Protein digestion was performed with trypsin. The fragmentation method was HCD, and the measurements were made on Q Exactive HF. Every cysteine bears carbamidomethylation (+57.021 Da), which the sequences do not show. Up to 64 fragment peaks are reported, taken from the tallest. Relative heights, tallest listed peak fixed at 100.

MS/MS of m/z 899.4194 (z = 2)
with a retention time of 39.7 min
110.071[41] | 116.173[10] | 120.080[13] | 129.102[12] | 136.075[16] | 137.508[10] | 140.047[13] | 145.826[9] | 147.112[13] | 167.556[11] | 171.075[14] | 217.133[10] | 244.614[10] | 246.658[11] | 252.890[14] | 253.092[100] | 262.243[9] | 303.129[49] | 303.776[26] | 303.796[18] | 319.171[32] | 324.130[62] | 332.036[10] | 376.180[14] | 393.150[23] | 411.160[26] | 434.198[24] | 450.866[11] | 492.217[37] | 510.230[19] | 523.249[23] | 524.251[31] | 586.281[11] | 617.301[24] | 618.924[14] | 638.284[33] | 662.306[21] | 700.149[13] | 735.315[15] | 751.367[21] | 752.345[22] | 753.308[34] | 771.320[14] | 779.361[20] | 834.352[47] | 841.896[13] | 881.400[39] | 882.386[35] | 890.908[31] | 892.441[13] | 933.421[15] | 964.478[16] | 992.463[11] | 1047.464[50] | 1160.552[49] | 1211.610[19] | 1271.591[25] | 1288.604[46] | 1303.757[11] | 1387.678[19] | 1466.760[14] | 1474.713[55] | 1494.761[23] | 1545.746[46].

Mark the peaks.
110.071 [imm H], 253.092 [b2], 319.171 [y3], 324.130 [b3], 393.150 [b4-H2O], 411.160 [b4], 434.198 [y4], 492.217 [b5-H2O], 510.230 [b5], 638.284 [b6], 662.306 [y6], 751.367 [b7], 834.352 [y8], 841.896 [y16^2+], 890.908 [prec-NH3^2+], 933.421 [y9], 964.478 [b9], 1047.464 [y10], 1160.552 [y11], 1271.591 [y12-NH3], 1288.604 [y12], 1387.678 [y13], 1474.713 [y14], 1545.746 [y15]

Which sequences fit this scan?
DHASVQLNVGDIDDSGR
Conf.: 99%
Runners-up: n/a

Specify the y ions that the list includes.
y3, y4, y6, y8, y9, y10, y11, y12, y13, y14, y15 and y16.